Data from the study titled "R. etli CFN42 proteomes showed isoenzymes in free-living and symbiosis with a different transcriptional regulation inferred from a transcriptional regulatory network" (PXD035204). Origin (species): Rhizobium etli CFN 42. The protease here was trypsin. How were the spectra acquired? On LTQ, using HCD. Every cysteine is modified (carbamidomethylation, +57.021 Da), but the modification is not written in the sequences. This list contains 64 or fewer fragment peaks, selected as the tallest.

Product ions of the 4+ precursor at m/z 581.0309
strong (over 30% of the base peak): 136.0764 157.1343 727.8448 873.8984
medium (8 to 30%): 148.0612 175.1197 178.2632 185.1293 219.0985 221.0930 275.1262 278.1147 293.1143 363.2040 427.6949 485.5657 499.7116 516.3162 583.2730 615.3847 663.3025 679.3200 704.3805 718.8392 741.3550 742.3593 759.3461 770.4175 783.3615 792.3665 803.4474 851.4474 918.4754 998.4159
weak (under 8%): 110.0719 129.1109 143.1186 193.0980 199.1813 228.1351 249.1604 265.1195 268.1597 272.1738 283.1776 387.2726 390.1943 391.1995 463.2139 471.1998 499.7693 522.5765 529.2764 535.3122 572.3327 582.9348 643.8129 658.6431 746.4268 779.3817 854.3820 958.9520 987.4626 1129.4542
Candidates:
  AIYGGIYEPGHPTADEDGFRR	firm, 99%
Calculated mass: 2320.0873 Da | Intensity explained: 57% | Backbone bonds with an ion: 10 of 20 | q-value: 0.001 | Protein's organism: Rhizobium etli | Order not fixed by the main ion series: A1-I2, G5-I6, G10-D15, E16-D17, G18-R20
Ion assignments: y(1) +R 175.1197, y(4) +GFR 535.3122, y(4)^2 268.1597, y(6) +ED 779.3817, y(6)^2 390.1943, y(12)^2 679.3200, y(13)^2 +P 727.8448, y(13)^3 485.5657, y(14)^2 +E 792.3665, y(15)^2 +Y 873.8984, y(15)^3 582.9348, y(17)^2 +GI 958.9520, y(18)^2 +G 987.4626, y(18)^3 658.6431, b(2) +AI 185.1293, y(13)-18^2 718.8392, y(14)-18^2 783.3615, a(2) 157.1343, internal YG-28 193.0980, internal YG 221.0930, internal GGI 228.1351, internal YE-28 265.1195, internal YGG 278.1147, internal YE 293.1143, internal IYGG 391.1995, Imm-H 110.0719, Imm-Y 136.0764, y(15)^3 iso1 583.2730
Probably mixed in: HHPYAGYDGMVELVR (3+), giving b(2) 275.1262, y(3) 387.2726, y(4) 516.3162, y(5) 615.3847, b(6) 663.3025, y(6) 746.4268, y(7) 803.4474, y(8) 918.4754, b(9) 998.4159, b(10) 1129.4542